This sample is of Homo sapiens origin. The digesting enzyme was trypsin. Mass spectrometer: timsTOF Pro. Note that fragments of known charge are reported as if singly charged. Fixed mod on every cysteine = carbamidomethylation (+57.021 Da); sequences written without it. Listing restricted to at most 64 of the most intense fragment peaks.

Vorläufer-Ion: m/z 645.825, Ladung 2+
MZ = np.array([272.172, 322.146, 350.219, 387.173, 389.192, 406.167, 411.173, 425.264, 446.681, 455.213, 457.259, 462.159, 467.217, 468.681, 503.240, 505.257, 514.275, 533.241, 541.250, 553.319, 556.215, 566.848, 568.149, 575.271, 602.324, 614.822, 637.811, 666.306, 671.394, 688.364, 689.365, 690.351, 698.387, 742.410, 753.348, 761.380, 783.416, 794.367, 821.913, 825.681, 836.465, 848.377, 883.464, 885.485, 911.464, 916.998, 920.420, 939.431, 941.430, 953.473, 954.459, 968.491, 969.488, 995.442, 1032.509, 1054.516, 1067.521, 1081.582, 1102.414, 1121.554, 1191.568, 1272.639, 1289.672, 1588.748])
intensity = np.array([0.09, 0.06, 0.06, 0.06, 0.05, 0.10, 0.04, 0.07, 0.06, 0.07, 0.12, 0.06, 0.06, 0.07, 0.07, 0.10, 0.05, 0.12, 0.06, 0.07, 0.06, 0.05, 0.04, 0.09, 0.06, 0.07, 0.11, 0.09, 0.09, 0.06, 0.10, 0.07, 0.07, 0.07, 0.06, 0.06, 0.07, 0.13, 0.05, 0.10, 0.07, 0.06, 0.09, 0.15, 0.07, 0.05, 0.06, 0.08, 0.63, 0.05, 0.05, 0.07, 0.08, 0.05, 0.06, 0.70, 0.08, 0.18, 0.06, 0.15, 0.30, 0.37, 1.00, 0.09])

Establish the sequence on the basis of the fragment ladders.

The precursor appears at m/z 645.825 with charge 2+; its neutral mass is 1289.635 Da.

y ions in order from the C-terminus, measured from water plus a proton (19.018):
y(n) 503.240: +484.222 = a stretch of undetermined residues
y(n) 666.306: +163.066 = Y
y(n) 794.367: +128.061 = Q
y(n) 941.430: +147.063 = F
y(n) 1054.516: +113.086 = L/I
y(n) 1191.568: +137.052 = H
Remainder from the last y ion to MH+: 99.07 = V

Reading, N- to C-terminus: VHLFQY(484.222 Da) (unresolved stretches are given as masses). L is written for L/I.

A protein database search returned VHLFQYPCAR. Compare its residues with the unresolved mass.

484.222 = PC(cam)AR (calculated 484.222)
Whole peptide: calculated 1289.634 Da, measured 1289.635.

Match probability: 99%
Matched peaks:
| m/z | ion |
|---|---|
| 350.219 | b3 |
| 503.240 | y4 |
| 666.306 | y5 |
| 794.367 | y6 |
| 941.430 | y7 |
| 1054.516 | y8 |
| 1191.568 | y9 |